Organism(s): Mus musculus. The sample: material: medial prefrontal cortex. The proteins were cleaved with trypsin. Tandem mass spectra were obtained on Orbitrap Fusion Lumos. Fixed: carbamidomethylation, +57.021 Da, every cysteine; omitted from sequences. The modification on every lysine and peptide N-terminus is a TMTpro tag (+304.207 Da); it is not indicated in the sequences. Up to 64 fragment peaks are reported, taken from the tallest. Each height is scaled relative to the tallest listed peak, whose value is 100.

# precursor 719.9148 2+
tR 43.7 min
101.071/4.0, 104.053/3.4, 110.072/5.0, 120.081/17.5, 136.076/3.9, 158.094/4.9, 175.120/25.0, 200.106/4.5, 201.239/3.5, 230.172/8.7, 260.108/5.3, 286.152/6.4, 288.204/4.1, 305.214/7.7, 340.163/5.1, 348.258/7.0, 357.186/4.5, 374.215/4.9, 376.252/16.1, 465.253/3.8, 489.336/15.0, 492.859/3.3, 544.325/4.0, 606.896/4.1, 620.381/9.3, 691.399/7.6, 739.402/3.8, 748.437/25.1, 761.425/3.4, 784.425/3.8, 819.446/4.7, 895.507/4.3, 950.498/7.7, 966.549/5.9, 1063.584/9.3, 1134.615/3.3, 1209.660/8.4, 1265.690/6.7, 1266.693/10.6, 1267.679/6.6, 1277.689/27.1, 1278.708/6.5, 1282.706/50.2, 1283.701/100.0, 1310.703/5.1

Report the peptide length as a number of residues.
The peptide is 10 residues long.

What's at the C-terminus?
R, arginine.

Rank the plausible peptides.
ALMQFAVAQR (0.99)

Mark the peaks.
101.071 immonium Q, 104.053 immonium M, 120.081 immonium F, 158.094 y(1)-NH3, 175.120 y(1), 286.152 y(2)-NH3, 305.214 whole tag, 348.258 a(1), 357.186 y(3)-NH3, 374.215 y(3), 376.252 b(1), 489.336 b(2), 544.325 y(5), 620.381 b(3), 691.399 y(6), 748.437 b(4), 819.446 y(7), 895.507 b(5), 950.498 y(8), 966.549 b(6), 1063.584 y(9)